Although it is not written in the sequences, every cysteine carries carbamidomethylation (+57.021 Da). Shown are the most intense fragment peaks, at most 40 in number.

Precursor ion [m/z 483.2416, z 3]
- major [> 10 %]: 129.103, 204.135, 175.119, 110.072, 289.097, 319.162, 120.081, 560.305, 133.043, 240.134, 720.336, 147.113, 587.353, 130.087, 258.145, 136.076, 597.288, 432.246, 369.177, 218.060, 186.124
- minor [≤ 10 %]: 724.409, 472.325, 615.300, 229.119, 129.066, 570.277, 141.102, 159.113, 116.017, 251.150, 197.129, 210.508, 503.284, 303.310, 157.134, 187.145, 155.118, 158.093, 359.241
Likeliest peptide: EKEDLLCGAIN(+0.98)GK (0.99)
Theoretical neutral mass: 1446.7024 Da
Error: +0.4 ppm
Intensity explained: 59%
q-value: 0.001
From protein: Cation-independent mannose-6-phosphate receptor (Igf2r, Q07113)
Measured neutral mass: 1446.703 Da
Residues the ladder does not order: E1-K2, E3-L5
Ions assigned:
- 147.113: y1
- 204.135: y2
- 319.162: y3
- 432.246: y4
- 503.284: y5
- 560.305: y6
- 720.336: y7
- 258.145: b2
- 615.300: b5
- 129.103: y1-H2O
- 130.087: y1-NH3
- 186.124: y2-H2O
- 240.134: b2-H2O
- 369.177: b3-H2O
- 597.288: b5-H2O
- 289.097: int CGA
- 133.043: imm C(cam)

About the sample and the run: Organism of origin: Mus musculus. Sample details: strain: C57BL/6J; material: isolated lung alveolar type 2 cells; genotype: Sftpc I73T knock-in (I73T/CreERT). Proteolysis was carried out with trypsin. Instrument: Q Exactive HF (fragmentation by HCD).